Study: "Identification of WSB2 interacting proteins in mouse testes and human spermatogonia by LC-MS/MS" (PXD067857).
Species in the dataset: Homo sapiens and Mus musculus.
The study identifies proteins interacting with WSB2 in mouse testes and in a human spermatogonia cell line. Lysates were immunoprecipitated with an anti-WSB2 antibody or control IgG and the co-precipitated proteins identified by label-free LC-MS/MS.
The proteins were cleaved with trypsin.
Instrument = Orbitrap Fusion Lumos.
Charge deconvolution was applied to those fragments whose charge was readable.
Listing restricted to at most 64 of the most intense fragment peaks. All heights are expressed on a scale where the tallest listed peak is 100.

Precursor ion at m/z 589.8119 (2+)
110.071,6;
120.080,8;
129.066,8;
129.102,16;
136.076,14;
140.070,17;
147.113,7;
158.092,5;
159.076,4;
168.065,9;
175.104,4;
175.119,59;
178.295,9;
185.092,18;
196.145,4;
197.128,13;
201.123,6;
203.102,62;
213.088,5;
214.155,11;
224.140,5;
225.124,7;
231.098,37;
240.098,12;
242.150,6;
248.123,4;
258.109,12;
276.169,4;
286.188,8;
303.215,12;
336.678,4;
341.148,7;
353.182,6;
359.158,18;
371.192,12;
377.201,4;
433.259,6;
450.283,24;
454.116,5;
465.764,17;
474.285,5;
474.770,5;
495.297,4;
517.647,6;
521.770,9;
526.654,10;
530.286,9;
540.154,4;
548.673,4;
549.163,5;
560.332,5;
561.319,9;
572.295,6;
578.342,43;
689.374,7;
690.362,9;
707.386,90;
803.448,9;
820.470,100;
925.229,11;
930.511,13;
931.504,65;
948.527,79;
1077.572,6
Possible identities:
- TEQLEQFKR (99%)
PTMs: none
Formula: C51H83N15O17
Theoretical neutral mass: 1177.6091 Da
Precursor mass error: +0.1 ppm
Share of listed intensity explained: 77%
Fragment matches:
120.08: immonium F
158.09: y1-NH3
175.12: y1
203.10: a2
213.09: b2-H2O
214.16: internal-QL-CO
231.10: b2
240.10: internal-EQ-H2O
242.15: internal-QL
258.11: internal-EQ
276.17: internal-FK
286.19: y2-NH3
303.22: y2
341.15: b3-H2O
353.18: internal-EQL-H2O
359.16: b3
371.19: internal-EQL
433.26: y3-NH3
450.28: y3
465.76: y7-H2O++
474.77: y7++
530.29: y8-H2O++
560.33: y4-H2O
561.32: y4-NH3
578.34: y4
689.37: y5-H2O
690.36: y5-NH3
707.39: y5
803.45: y6-NH3
820.47: y6
930.51: y7-H2O
931.50: y7-NH3
948.53: y7
1077.57: y8